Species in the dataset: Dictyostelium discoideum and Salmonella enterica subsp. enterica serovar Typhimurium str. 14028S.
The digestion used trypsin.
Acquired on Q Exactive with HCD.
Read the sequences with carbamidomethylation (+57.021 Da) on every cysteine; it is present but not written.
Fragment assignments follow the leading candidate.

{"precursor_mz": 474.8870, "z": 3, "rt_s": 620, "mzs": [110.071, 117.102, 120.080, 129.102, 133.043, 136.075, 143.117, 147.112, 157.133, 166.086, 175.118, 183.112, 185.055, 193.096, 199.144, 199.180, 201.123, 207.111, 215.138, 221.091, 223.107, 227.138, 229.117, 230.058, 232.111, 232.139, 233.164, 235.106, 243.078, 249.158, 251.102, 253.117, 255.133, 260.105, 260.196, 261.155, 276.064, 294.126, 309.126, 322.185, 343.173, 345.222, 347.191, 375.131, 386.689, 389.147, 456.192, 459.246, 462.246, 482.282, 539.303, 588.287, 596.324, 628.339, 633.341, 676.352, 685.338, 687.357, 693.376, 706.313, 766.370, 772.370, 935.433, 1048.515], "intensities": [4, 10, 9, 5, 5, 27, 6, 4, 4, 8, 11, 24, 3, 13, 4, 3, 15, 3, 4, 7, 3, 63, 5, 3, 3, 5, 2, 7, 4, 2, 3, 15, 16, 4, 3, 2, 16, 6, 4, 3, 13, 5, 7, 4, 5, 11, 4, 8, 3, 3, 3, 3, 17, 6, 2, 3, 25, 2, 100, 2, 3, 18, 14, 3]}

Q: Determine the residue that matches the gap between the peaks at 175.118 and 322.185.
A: gap=147.067; residue=phenylalanine (F); residue mass=147.068

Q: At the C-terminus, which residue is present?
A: It is arginine (R).

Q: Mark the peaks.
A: 110.07 is H immonium, 120.08 is F immonium, 133.04 is C(cam) immonium, 136.08 is Y immonium, 175.12 is y1, 232.11 is a2, 260.11 is b2, 322.19 is y2, 343.17 is y5(2+), 375.13 is b3, 386.69 is y6(2+), 389.15 is int. CDL, 459.25 is y3, 588.29 is y4, 685.34 is y5, 772.37 is y6, 935.43 is y7, 1048.52 is y8

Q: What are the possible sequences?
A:
  VCDLYSPEHFR (confidence 99%)

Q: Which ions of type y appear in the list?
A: y1, y2, y3, y4, y5, y6, y7 and y8.

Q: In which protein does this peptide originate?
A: Adenylosuccinate synthetase (purA, P21900, Dictyostelium discoideum), residues 151 to 161.

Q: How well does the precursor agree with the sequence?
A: The calculated m/z comes out at 474.8872, for an error of -0.4 ppm.

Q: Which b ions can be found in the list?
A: b2 and b3.